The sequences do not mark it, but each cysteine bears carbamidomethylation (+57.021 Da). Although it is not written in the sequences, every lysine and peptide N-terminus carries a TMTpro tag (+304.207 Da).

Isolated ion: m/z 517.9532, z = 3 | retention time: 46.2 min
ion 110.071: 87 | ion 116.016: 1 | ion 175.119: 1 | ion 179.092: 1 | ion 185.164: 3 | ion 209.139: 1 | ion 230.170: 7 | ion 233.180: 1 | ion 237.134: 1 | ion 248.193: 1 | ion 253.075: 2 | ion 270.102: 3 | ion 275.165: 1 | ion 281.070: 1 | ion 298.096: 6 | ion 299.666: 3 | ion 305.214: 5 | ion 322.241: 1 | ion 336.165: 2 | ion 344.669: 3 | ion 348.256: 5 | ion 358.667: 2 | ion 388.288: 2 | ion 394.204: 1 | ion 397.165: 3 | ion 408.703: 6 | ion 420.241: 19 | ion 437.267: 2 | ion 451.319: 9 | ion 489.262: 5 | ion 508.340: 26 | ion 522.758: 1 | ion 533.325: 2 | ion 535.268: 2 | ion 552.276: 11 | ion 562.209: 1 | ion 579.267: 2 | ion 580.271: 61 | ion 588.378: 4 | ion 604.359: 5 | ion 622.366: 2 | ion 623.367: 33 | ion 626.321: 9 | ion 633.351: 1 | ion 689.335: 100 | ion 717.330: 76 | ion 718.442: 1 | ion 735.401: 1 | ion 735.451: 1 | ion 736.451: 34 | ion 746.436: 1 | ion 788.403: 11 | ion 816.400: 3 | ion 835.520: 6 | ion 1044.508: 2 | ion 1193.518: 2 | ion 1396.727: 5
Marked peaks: a3 689.34, Imm-H 110.07, b3 717.33, b2 580.27, y4 736.45, y3 623.37, y2 508.34, b1 420.24, a4 788.40, a2 552.28, y1 451.32, int CH 298.10, y5 835.52, b4++ 408.70, tag ion 305.21, b4 816.40, int CHV 397.17, int CH-CO 270.10, b6 1044.51, int HV 237.13, int HV-CO 209.14, b6++ 522.76, y4-H2O 718.44
Candidates:
- DCHVIDGK (secure, 99%)
Modified residues: only the fixed ones
Theoretical neutral mass: 1550.8372 Da
Intensity explained: 85%
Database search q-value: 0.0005
Order taken from the database: none

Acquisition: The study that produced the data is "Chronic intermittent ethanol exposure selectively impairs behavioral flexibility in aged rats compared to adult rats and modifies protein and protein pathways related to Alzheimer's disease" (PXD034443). Material from Rattus norvegicus was analysed. Experimental condition: material: hippocampus; time: aged (70 weeks old at start); extract: phosphopeptide enrichment; tmt mix: ethanol gavage and water gavage rats; fraction: 11. The sample was digested using trypsin. Mass spectrometer used: Q Exactive HF.